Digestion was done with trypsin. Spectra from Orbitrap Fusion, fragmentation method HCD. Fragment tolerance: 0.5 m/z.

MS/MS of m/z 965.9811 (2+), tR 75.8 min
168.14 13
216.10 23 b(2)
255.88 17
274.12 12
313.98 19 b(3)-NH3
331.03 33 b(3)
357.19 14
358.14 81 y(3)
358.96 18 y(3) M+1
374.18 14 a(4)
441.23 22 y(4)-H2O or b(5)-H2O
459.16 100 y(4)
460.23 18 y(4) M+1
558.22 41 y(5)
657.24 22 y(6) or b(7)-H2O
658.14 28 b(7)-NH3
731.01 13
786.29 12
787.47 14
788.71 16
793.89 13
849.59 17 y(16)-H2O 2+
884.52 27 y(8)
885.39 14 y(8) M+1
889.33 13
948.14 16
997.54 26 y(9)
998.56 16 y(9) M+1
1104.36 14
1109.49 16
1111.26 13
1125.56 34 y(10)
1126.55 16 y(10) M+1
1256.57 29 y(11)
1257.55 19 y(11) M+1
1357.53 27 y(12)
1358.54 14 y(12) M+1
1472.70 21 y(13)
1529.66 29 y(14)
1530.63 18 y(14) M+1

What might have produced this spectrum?
TNDAGDTMQLNLVVTPNK
Confidence: near certain, 99%

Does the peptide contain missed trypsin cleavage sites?
The peptide contains none.

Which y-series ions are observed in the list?
y3, y4, y5, y8, y9, y10, y11, y12, y13 and y14.

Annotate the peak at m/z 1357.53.
m/z 1357.53, ion y(12), the last 12 residues (TMQLNLVVTPNK), charge 1+.

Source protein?
Copper amine oxidase domain protein (HMPREF0389_01546, D6GTV7), residues 343 to 360.